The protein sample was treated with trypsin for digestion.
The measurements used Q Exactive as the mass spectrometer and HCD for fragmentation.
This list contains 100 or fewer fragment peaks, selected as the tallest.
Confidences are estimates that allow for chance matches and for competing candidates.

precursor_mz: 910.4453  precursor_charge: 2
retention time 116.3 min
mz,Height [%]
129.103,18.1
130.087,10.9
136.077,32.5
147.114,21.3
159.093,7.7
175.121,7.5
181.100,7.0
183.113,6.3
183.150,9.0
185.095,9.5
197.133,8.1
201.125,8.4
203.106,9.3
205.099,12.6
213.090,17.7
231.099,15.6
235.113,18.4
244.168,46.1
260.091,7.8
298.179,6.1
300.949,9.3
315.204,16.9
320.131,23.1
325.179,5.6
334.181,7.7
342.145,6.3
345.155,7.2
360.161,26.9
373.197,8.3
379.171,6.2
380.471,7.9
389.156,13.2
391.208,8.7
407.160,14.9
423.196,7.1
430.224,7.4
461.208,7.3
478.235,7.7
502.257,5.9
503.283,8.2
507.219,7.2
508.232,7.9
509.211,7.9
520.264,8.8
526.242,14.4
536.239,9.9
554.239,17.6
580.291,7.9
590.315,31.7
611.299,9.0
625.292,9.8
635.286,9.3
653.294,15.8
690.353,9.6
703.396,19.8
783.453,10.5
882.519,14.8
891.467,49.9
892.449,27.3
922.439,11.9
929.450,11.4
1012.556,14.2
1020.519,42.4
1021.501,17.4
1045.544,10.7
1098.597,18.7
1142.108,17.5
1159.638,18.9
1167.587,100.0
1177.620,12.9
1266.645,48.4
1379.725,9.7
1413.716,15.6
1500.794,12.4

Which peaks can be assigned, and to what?
| m/z | ion |
|---|---|
| 129.103 | y1-H2O |
| 130.087 | y1-NH3 |
| 147.114 | y1 |
| 205.099 | b2 |
| 260.091 | GDS internal |
| 320.131 | b3 |
| 407.160 | b4 |
| 461.208 | MLSE internal |
| 503.283 | y4 |
| 590.315 | y5 |
| 635.286 | b6-H2O |
| 653.294 | b6 |
| 703.396 | y6 |
| 891.467 | y8 |
| 1020.519 | y9 |
| 1167.587 | y10 |
| 1266.645 | y11 |
| 1413.716 | y12 |

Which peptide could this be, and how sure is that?
FGDSFVFEGMLSEQVK
ID confidence: firm, 99%

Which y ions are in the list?
y1, y4, y5, y6, y8, y9, y10, y11 and y12.

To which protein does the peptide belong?
Formylglycine-generating enzyme (SUMF1, Q8NBK3), residues 152 to 167.